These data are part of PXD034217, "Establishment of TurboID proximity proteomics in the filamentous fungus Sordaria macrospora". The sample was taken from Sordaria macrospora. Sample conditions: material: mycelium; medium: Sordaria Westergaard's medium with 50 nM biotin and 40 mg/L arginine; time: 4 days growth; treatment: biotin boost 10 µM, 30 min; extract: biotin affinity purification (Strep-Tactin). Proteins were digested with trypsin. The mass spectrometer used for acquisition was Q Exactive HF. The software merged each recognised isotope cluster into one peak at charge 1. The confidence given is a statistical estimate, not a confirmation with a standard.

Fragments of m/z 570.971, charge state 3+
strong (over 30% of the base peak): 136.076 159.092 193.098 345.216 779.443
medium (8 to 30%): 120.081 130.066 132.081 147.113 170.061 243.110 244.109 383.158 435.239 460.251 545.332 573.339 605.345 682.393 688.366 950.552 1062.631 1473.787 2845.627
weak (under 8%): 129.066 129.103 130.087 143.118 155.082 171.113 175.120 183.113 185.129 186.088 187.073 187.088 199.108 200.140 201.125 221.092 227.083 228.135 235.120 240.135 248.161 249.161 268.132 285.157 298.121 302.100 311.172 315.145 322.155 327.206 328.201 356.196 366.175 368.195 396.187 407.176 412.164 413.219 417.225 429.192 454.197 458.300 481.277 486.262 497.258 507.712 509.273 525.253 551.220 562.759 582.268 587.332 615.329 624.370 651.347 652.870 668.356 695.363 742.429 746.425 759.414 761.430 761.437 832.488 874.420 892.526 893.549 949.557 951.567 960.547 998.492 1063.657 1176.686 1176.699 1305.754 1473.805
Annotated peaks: {"147.113": "y1+ +K", "248.161": "y2+ +T", "345.216": "y3+ +P", "458.300": "y4+ +L", "545.332": "y5+ +S", "682.393": "y6+ +H", "779.443": "y7+ +P", "892.526": "y8+ +L", "949.557": "y9+ +G", "1062.631": "y10+ +L", "1176.686": "y11+ +N", "624.370": "y12++ +A", "652.870": "y13++ +G", "221.092": "b2+ +GY", "407.176": "b3+ +W", "129.103": "y1-H2O+", "130.087": "y1-NH3+", "327.206": "y3-H2O+", "761.430": "y7-H2O+", "1473.787": "y14-NH3+", "193.098": "a2+", "129.066": "int(GA)", "143.118": "int(LG-CO)", "171.113": "int(LG)", "183.113": "int(SL-H2O)", "186.088": "int(AN)", "199.108": "int(PT)", "200.140": "int(NL-CO)", "201.125": "int(SL)", "228.135": "int(NL)", "235.120": "int(PH)", "243.110": "int(GAN)", "244.109": "int(WG)", "285.157": "int(NLG)", "315.145": "int(WGA)", "322.155": "int(PHS)", "356.196": "int(GANL)", "429.192": "int(WGAN)", "435.239": "int(LPHS)", "136.076": "imm Y", "159.092": "imm W"}
Best match: GYWGANLGLPHSLPTK
Posterior probability: 0.99
Alternatives: none
Formula: C80H119N21O21
Matched intensity: 64%
Bond coverage: 14 of 15
Taxon: Sordaria macrospora
Neutral mass: 1709.891 Da
Order not shown by the fragments: G1-Y2